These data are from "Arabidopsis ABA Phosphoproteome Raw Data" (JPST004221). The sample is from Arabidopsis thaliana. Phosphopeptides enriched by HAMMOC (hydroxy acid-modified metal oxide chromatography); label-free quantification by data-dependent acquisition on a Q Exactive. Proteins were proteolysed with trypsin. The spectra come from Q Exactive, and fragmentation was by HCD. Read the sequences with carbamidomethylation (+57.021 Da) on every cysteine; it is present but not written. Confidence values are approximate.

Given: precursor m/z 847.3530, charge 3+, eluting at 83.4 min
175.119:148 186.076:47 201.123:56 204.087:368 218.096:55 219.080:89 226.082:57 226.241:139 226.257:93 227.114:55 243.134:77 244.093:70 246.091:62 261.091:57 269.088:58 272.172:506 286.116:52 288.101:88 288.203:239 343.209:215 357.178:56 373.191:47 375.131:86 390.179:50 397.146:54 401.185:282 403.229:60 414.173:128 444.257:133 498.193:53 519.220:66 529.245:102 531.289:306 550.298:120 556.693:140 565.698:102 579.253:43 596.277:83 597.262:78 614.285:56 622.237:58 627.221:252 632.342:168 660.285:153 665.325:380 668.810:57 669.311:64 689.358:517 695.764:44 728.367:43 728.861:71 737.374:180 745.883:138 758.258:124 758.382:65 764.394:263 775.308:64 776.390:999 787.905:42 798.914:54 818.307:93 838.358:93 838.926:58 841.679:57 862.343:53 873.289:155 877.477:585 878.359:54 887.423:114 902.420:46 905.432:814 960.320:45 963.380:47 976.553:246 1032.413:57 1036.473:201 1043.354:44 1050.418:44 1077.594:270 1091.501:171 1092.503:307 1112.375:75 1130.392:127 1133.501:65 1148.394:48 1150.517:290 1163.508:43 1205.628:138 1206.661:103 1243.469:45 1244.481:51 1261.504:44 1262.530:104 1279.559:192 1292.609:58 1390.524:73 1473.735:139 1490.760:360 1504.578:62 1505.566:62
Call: AM[Oxidation]S[Phospho]LQMDSTSLENMESGTSTAPR
Confidence: near certain
Chemical formula: C96H163N28O44PS3
Error: +3.7 ppm
Matched intensity: 53%
Precursor neutral mass: 2539.037 Da
Residues the ladder does not order: A1-M2, S3-Q5, T9-S10
Ion assignments: y8 at 776.390, y9 at 905.432, y7 at 689.358, y2 at 272.172, y5 at 531.289, y11 at 1150.517, b4-H3PO4 at 401.185, b5 at 627.221, y3 at 343.209, y10 at 1036.473, y12 at 1279.559, y6 at 632.342, b7 at 873.289, b6-H3PO4 at 660.285, y1 at 175.119, y4 at 444.257, b10-H2O at 1130.392, b6 at 758.258, y9-H2O at 887.423, y12-NH3 at 1262.530, b5-H3PO4 at 529.245, b2 at 219.080, b3-H3PO4 at 288.101, internal-QMD at 375.131, internal-LE at 243.134, b12 at 1390.524, internal-EN at 244.093, y8-H2O at 758.382, b7-H3PO4 at 775.308, internal-NM at 246.091, b13 at 1504.578, parent-NH3^3+ at 841.679, internal-EN-H2O at 226.082, internal-ME at 261.091, internal-SL at 201.123, internal-LEN at 357.178, internal-NM-CO at 218.096, b8-H3PO4 at 862.343, b11-H2O isotope at 1244.481, b10 at 1148.394, internal-LQM at 373.191, b11-H2O at 1243.469, b8 at 960.320, b9-H2O at 1043.354, b10-H3PO4 at 1050.418, b11-H3PO4 at 1163.508